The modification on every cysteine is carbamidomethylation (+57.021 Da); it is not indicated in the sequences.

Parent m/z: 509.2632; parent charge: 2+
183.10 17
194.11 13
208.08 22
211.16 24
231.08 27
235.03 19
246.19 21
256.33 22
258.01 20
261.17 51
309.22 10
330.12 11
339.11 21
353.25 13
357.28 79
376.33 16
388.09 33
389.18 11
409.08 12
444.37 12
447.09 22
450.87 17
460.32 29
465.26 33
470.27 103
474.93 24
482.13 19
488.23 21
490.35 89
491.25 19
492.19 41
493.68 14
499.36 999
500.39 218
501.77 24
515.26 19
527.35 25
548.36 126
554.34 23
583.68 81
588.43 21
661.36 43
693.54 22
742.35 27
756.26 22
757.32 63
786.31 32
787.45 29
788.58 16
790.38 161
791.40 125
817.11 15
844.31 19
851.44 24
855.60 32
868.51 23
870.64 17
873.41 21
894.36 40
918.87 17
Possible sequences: {"VQEITADNK": 0.99}
PTMs: none
Theoretical neutral mass: 1016.5138 Da
Matched intensity: 22%
Bonds covered: 4 of 8
Order taken from the database: V1-Q2, T5-D7, N8-K9
Identified fragments: 211.16 b2-NH3, 261.17 y2, 339.11 b3-H2O, 357.28 b3, 470.27 b4, 548.36 y5, 554.34 b5-NH3, 661.36 y6, 757.32 b7, 790.38 y7

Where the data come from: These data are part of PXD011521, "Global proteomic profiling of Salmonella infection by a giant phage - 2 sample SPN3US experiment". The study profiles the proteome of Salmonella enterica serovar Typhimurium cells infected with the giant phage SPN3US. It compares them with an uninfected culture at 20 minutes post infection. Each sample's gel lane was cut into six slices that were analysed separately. Enzyme: trypsin. The experiment used LTQ Orbitrap Velos as its mass spectrometer. Fragment masses are of low resolution, good to about 0.5 m/z.